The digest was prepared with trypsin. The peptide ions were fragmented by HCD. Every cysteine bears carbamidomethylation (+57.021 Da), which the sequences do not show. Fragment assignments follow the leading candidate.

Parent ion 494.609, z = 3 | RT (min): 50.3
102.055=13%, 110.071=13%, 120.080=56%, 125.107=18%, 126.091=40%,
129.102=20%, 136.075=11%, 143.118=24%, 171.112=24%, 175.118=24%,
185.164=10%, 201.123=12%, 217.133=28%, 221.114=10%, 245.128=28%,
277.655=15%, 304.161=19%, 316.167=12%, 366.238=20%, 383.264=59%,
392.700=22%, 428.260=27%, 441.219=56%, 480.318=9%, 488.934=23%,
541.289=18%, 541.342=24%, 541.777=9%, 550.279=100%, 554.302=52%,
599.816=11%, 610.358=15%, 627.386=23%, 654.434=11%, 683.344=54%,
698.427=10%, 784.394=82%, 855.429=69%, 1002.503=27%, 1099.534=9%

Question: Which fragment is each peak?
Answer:
175.118  y1 +R
304.161  y2 +E
441.219  y3 +H
221.114  y3²⁺
554.302  y4 +L
277.655  y4²⁺
683.344  y5 +E
784.394  y6 +T
392.700  y6²⁺
855.429  y7 +A
1002.503  y8 +F
550.279  y9²⁺ +P
599.816  y10²⁺ +V
171.112  b1 +[Acetyl]-K
383.264  b3 +LV
480.318  b4 +P
627.386  b5 +F
698.427  b6 +A
366.238  b3-NH3
610.358  b5-NH3
143.118  a1
488.934  prec-NH3³⁺
217.133  int. PF-CO
245.128  int. PF
316.167  int. PFA
102.055  immonium E
110.071  immonium H
120.080  immonium F

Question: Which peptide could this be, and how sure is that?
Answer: [Acetyl]-KLVPFATELHER
Conf.: 0.99